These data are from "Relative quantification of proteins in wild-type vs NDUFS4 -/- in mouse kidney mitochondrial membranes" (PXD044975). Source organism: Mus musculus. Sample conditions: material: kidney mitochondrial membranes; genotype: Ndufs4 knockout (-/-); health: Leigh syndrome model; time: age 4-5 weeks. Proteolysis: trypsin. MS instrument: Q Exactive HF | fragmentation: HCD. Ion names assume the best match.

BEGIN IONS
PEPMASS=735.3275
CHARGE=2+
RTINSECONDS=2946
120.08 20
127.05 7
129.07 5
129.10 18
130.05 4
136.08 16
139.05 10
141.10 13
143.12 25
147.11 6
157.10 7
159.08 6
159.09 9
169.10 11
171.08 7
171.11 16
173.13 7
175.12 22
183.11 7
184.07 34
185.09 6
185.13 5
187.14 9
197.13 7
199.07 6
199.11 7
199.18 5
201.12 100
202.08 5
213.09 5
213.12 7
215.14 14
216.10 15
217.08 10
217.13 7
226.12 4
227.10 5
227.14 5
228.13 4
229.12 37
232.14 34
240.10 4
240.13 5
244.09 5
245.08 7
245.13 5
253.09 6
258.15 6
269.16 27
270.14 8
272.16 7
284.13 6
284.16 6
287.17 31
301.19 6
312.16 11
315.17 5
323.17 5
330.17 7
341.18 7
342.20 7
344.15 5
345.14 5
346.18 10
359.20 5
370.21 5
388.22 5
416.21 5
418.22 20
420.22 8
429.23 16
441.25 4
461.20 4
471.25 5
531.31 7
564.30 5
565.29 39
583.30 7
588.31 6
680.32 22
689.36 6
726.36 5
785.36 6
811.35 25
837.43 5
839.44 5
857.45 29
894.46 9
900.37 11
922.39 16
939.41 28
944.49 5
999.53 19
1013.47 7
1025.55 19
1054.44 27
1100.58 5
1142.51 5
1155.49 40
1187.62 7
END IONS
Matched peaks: 175.12 y1 +R, 232.14 y2 +G, 418.22 y3 +W, 565.29 y4 +F, 680.32 y5 +D, 811.35 y6 +M, 939.41 y7 +Q, 1054.44 y8 +D, 1155.49 y9 +T, 202.08 b3 +GSG, 315.17 b4 +L, 416.21 b5 +T, 922.39 y7-NH3, 461.20 y7-H2O^2, 127.05 b2-H2O, 184.07 b3-H2O, 287.17 a4, 388.22 a5, 240.13 internal SGL-H2O, 258.15 internal SGL, 272.16 internal GLT, 312.16 internal LTD-H2O, 330.17 internal LTD, 345.14 internal TDQ, 359.20 internal SGLT, 120.08 imm. F, 159.09 imm. W
Best hit: GSGLTDQMDFWGR [0.99]
Modified residues: none
Monoisotopic mass: 1468.6405 Da
Cleavages seen: 10 of 12
Observed mass: 1468.640 Da